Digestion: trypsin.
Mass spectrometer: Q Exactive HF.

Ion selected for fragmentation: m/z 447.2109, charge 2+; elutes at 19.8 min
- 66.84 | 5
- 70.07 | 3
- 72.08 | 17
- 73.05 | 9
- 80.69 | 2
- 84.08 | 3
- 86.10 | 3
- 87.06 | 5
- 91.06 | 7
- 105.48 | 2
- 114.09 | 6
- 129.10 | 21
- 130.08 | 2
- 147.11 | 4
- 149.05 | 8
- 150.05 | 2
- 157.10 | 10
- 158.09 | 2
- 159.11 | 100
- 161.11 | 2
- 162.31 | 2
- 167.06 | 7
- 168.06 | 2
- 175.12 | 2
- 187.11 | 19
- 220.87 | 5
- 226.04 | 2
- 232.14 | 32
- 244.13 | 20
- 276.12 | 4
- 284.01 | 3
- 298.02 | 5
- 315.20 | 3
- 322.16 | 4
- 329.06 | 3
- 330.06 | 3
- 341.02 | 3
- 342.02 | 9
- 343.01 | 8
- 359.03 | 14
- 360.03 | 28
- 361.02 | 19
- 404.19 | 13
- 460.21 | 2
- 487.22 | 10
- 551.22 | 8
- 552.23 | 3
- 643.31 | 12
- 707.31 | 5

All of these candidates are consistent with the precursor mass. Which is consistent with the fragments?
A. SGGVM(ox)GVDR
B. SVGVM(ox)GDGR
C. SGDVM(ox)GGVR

B, i.e. SVGVM(ox)GDGR. b and y ions matched to peaks: 1 for A, 8 for B and 1 for C.

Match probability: 0.99
Ions assigned: imm V (72.08), int(VG-CO) (129.10), int(VG) (157.10), y1-NH3 (158.09), a2 (159.11), y1 (175.12), b2 (187.11), y2 (232.14), b3 (244.13), y5++ (276.12), y4 (404.19), y5-CH4SO (487.22), y5 (551.22), y7-CH4SO (643.31), y7 (707.31)